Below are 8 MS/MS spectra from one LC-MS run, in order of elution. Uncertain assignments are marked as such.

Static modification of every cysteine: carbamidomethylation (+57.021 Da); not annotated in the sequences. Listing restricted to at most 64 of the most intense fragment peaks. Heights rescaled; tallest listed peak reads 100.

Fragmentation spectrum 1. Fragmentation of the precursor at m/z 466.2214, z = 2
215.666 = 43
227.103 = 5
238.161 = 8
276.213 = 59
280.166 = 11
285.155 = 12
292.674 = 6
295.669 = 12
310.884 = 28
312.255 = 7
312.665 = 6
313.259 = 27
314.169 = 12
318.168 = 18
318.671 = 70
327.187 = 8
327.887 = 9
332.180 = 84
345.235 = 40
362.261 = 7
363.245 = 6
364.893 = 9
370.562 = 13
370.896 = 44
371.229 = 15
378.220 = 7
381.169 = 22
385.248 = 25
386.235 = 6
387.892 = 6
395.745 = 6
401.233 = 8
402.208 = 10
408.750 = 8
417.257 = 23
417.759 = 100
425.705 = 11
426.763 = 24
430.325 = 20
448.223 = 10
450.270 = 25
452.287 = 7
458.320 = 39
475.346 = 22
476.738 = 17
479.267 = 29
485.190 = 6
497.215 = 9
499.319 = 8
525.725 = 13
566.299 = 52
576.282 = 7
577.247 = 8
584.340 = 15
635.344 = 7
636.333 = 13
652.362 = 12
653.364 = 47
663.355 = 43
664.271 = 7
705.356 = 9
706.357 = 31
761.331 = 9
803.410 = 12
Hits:
#1 GLPSTAS(+79.97)GR(+6.02) | medium, 65%
#2 GLPST(+79.97)ASGR(+6.02) | very low, 30%
Positional isomers that this scan does not fully resolve.
Annotated peaks (top candidate): 238.16 (y2), 332.18 (y7-H3PO4++), 378.22 (y4-H3PO4), 381.17 (y7++), 479.27 (y5-H3PO4), 566.30 (y6-H3PO4), 577.25 (y5), 663.36 (y7-H3PO4), 664.27 (y6), 761.33 (y7)

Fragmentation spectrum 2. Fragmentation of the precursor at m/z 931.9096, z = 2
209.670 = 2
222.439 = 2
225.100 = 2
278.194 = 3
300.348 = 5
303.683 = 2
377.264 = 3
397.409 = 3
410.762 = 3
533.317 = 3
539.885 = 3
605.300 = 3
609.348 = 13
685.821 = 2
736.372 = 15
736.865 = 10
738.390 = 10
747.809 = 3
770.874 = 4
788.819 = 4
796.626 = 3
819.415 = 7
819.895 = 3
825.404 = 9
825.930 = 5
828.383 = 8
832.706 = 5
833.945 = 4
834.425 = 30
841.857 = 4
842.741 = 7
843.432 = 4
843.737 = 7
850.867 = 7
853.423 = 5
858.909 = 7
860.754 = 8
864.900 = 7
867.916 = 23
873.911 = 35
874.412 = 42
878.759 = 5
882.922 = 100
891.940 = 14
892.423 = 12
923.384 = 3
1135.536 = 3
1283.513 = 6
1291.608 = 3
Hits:
#1 HSS(+79.97)PTEER(+6.02)DEPAYPR(+6.02) | high, 98%
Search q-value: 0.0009
Annotated peaks: 225.10 (b2), 278.19 (y2), 609.35 (y5), 736.37 (y12++), 738.39 (y6), 770.87 (y13-H3PO4++), 841.86 (b14++), 853.42 (y7), 882.92 (precursor-H3PO4++), 923.38 (precursor-NH3++)

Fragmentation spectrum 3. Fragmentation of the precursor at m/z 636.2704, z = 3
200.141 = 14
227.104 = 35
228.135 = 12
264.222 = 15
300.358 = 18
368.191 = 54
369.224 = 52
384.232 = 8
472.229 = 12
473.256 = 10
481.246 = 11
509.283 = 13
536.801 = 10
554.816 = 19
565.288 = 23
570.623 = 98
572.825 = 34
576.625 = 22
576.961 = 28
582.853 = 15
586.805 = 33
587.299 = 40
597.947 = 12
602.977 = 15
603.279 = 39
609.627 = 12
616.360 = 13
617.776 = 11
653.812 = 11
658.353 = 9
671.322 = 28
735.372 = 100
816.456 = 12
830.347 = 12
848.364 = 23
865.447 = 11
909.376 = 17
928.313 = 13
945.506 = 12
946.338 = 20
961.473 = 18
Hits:
#1 K(+4.03)AEDS(+79.97)DSEPEPEDNVR(+6.02) | low, 40%
#2 K(+4.03)AEDSDS(+79.97)EPEPEDNVR(+6.02) | very low, 10%
Positional isomers that this scan does not fully resolve.
Annotated peaks (top candidate): 368.19 (y6++), 472.23 (y8-H2O++), 481.25 (y8++), 509.28 (y4), 735.37 (y6), 848.36 (b8-H3PO4), 928.31 (b8-H2O), 946.34 (b8), 961.47 (y8)

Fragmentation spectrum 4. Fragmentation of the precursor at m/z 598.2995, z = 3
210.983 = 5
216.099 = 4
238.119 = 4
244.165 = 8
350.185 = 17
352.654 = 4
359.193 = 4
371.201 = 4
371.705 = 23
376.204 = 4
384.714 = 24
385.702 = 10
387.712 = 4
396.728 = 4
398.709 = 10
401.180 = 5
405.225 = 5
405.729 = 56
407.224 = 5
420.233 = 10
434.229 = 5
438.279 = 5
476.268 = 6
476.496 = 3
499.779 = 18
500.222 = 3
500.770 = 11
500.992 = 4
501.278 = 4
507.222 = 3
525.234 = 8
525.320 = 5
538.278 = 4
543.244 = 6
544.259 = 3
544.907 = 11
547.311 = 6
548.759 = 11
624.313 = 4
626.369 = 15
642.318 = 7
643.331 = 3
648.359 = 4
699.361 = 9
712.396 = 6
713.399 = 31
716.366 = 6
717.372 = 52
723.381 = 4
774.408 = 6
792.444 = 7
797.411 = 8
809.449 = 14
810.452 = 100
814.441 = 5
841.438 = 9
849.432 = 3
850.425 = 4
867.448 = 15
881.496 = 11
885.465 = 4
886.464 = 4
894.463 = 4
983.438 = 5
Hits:
#1 K(+4.03)EVDATS(+79.97)PAPSTSSTVK(+4.03) | fairly high, 90%
#2 K(+4.03)EVDAT(+79.97)SPAPSTSSTVK(+4.03) | very low, 10%
Positional isomers that this scan does not fully resolve.
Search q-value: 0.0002
Annotated peaks (top candidate): 359.19 (b7-H3PO4++), 396.73 (y8-H2O++), 405.73 (y8++), 438.28 (y4), 476.27 (b4), 525.32 (y5), 547.31 (b5), 626.37 (y6), 648.36 (b6), 713.40 (y7), 717.37 (b7-H3PO4), 792.44 (y8-H2O), 810.45 (y8), 881.50 (y9), 885.47 (b9-H3PO4), 886.46 (b9-H3PO4 iso1), 983.44 (b9)

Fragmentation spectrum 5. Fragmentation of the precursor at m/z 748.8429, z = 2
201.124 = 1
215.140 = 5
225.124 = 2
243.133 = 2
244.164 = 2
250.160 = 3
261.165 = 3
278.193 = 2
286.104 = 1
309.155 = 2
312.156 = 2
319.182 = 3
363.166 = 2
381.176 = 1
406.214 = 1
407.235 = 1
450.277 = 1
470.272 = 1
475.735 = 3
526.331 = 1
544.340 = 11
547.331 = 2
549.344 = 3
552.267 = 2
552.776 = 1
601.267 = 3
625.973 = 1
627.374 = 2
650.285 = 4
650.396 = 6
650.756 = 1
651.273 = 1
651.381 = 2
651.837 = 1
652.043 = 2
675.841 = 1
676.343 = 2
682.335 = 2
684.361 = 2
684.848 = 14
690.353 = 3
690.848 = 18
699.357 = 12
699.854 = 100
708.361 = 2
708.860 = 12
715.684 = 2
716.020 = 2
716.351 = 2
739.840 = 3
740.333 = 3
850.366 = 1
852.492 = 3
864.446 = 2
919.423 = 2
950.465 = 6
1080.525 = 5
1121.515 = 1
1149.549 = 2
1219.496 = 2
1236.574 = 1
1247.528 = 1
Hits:
#1 R(+6.02)SS(+79.97)SEDAESLAPR(+6.02) | fairly high, 90%
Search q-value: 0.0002
Annotated peaks: 201.12 (int. SL), 250.16 (b2), 261.17 (y2-NH3), 278.19 (y2), 319.18 (b3-H3PO4), 406.21 (b4-H3PO4), 549.34 (y5), 650.29 (b6-H3PO4), 699.85 (precursor-H3PO4++), 739.84 (precursor-H2O++), 740.33 (precursor-NH3++), 850.37 (b8-H3PO4), 864.45 (y8), 1080.53 (y10), 1121.52 (b11-H3PO4), 1149.55 (y11-H3PO4), 1219.50 (b11), 1236.57 (y12-H3PO4), 1247.53 (y11)

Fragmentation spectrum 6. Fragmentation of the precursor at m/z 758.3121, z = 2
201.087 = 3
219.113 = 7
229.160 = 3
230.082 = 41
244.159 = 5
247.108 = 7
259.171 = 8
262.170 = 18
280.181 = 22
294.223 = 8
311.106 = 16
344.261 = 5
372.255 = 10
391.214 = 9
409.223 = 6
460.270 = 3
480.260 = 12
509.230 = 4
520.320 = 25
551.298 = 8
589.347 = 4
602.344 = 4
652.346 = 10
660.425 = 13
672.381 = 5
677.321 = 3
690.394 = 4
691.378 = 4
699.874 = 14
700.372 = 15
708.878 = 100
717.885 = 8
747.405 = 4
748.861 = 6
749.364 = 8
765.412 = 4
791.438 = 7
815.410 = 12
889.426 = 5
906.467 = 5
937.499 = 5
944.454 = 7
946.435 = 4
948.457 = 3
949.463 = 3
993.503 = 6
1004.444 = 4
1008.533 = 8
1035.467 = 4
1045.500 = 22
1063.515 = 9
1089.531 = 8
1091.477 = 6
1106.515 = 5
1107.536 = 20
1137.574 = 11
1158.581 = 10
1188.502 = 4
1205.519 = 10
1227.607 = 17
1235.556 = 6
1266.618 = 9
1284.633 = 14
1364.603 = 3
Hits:
#1 YM(+15.99)NSDTTS(+79.97)PELR(+6.02) | fairly high, 95%
Annotated peaks: 247.11 (b2-CH4SO), 294.22 (y2), 311.11 (b2), 520.32 (y4), 589.35 (y5-H3PO4), 690.39 (y6-H3PO4), 791.44 (y7-H3PO4), 889.43 (y7), 906.47 (y8-H3PO4), 993.50 (y9-H3PO4), 1004.44 (y8), 1091.48 (y9), 1107.54 (y10-H3PO4), 1188.50 (y10-NH3), 1205.52 (y10)

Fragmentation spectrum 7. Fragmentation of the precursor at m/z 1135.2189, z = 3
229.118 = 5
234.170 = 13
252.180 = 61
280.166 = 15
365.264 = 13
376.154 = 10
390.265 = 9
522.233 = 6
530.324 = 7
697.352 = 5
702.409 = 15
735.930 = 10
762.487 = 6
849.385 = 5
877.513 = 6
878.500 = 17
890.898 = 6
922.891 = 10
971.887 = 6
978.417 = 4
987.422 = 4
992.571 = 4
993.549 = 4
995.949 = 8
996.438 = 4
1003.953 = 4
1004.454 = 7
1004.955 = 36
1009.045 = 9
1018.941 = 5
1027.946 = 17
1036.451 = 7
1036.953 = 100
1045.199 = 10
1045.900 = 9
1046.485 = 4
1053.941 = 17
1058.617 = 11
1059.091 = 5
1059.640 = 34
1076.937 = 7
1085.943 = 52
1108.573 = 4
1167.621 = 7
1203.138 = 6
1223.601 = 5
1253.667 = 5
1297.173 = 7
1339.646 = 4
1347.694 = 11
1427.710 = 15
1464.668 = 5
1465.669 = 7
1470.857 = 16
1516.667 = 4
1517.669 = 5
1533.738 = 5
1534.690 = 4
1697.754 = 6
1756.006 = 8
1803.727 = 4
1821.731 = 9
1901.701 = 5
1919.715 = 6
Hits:
#1 ATS(+79.97)PLCTSTASMVSSSPSTPSNIPQK(+4.03)PSQPAAK(+4.03) | medium, 80%
#2 AT(+79.97)SPLCTSTASMVSSSPSTPSNIPQK(+4.03)PSQPAAK(+4.03) | very low, 10%
Positional isomers that this scan does not fully resolve.
Annotated peaks (top candidate): 390.27 (y4), 530.32 (y10++), 702.41 (y7), 735.93 (y14++), 878.50 (y17++), 1009.05 (y20++), 1059.64 (y10), 1167.62 (y23++), 1203.14 (y24++), 1253.67 (y25++), 1297.17 (y26++), 1347.69 (y27++), 1427.71 (y28++), 1470.86 (y14), 1756.01 (y17)

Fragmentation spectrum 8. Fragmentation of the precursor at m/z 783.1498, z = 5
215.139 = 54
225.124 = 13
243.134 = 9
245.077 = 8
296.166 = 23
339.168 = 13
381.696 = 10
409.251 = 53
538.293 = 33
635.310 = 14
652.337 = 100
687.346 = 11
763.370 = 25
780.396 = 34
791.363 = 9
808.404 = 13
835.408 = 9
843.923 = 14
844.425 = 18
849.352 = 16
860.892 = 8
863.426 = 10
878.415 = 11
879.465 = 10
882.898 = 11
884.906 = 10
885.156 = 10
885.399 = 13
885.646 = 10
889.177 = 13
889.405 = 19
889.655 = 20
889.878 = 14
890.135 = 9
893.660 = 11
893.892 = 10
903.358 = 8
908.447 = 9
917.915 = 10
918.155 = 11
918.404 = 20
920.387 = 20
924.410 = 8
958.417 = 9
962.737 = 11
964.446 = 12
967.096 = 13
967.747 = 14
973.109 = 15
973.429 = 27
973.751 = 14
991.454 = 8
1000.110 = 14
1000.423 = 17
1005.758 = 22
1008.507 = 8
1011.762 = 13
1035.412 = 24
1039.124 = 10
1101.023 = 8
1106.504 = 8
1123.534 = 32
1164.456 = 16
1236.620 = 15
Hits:
#1 ELNSNHDGADETS(+79.97)EK(+4.03)EQQEAIEHIDEVQNEIDR(+6.02) | low, 55%
#2 ELNSNHDGADET(+79.97)SEK(+4.03)EQQEAIEHIDEVQNEIDR(+6.02) | very low, 20%
#3 ELNS(+79.97)NHDGADETSEK(+4.03)EQQEAIEHIDEVQNEIDR(+6.02) | very low, 10%
Positional isomers that this scan does not fully resolve.
Annotated peaks (top candidate): 215.14 (a2), 225.12 (b2-H2O), 243.13 (b2), 245.08 (int. DE), 296.17 (y2), 339.17 (b3-H2O), 381.70 (y6-H2O++), 409.25 (y3), 538.29 (y4), 635.31 (y5-NH3), 652.34 (y5), 687.35 (y11++), 763.37 (y6-NH3), 780.40 (y6), 808.40 (y13++), 835.41 (y14-NH3++), 843.92 (y14++), 844.43 (y14++ iso1), 849.35 (b8-H2O), 879.47 (y7), 908.45 (y15++), 920.39 (b9-H2O), 1008.51 (y8), 1011.76 (b26+++), 1035.41 (b10-H2O), 1101.02 (y18++), 1106.50 (y9-NH3), 1123.53 (y9), 1164.46 (b11-H2O), 1236.62 (y10)

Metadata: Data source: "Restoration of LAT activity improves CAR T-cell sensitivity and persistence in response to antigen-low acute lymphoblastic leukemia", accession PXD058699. The sample originates from Homo sapiens. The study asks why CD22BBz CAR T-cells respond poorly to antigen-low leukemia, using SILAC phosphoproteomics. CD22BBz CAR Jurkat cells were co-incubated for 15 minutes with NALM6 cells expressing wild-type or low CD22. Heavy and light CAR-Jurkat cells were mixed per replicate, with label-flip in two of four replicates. The proteins had been digested by trypsin. The fragmentation method was HCD, and the measurements were made on Q Exactive HF-X.